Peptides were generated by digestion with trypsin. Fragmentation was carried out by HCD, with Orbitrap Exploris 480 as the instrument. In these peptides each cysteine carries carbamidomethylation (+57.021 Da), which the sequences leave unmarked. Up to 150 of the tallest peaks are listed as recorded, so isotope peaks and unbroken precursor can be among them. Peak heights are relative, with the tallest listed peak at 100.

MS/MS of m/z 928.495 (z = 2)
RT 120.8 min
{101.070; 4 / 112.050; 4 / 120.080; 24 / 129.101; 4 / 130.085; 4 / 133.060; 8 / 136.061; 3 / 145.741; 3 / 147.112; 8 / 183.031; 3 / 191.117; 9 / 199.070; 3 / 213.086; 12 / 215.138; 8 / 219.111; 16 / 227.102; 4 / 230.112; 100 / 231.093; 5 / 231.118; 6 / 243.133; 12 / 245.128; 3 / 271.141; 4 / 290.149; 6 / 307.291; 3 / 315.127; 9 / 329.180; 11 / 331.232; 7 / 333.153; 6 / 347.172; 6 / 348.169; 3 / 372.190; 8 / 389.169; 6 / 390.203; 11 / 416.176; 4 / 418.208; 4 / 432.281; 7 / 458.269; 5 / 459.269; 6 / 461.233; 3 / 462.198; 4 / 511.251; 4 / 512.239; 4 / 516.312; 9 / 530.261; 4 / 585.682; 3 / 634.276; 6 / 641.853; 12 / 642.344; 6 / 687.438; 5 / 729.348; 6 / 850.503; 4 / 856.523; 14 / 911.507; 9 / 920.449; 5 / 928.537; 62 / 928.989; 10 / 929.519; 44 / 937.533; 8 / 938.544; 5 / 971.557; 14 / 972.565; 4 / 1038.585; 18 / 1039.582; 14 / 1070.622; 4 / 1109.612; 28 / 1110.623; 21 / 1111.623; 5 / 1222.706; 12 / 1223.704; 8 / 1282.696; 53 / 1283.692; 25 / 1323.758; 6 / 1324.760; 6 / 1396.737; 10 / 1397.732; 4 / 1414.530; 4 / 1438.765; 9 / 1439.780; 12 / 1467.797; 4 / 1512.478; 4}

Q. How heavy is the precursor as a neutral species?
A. Multiplying (m/z − 1.00728) by 2 gives a neutral mass of 1854.975 Da.

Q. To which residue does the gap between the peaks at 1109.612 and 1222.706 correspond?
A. The difference is 113.094, which corresponds to leucine or isoleucine (L/I), residue mass 113.084.

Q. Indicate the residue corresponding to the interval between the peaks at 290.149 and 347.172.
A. That is a gap of 57.023, so it matches glycine (G) (residue mass 57.021).

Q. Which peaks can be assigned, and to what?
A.
* 147.112 = y1 +K
* 331.232 = y3 +AI
* 432.281 = y4 +T
* 687.438 = y7 +ALA
* 850.503 = y8 +Y
* 937.533 = y9 +S
* 1038.585 = y10 +T
* 1109.612 = y11 +A
* 1222.706 = y12 +L
* 1323.758 = y13 +T
* 1438.765 = y14 +D
* 219.111 = b2 +AF
* 290.149 = b3 +A
* 347.172 = b4 +G
* 418.208 = b5 +A
* 634.276 = b7 +DT
* 129.101 = y1-H2O
* 130.085 = y1-NH3
* 729.348 = b8-H2O
* 191.117 = a2
* 315.127 = int AGAD
* 120.080 = immonium F
* 938.544 = y9 iso1
* 1039.582 = y10 iso1
* 1110.623 = y11 iso1
* 1111.623 = y11 iso2
* 1223.704 = y12 iso1
* 1324.760 = y13 iso1
* 1439.780 = y14 iso1

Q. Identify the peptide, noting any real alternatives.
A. AFAGADTLATSYALATAIK
P(correct): 99%
Alternatives: none close

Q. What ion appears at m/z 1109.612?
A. The ion at m/z 1109.612 is y11, corresponding to the last 11 residues (ATSYALATAIK), charge 1+.

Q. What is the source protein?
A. Protein FixA (D7V78_16855, A0A3L7ZK26, Parabacteroides distasonis), residues 93 to 111; the same sequence is also encoded elsewhere (other genes: 7).

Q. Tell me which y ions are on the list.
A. y1, y3, y4, y7, y8, y9, y10, y11, y12, y13 and y14.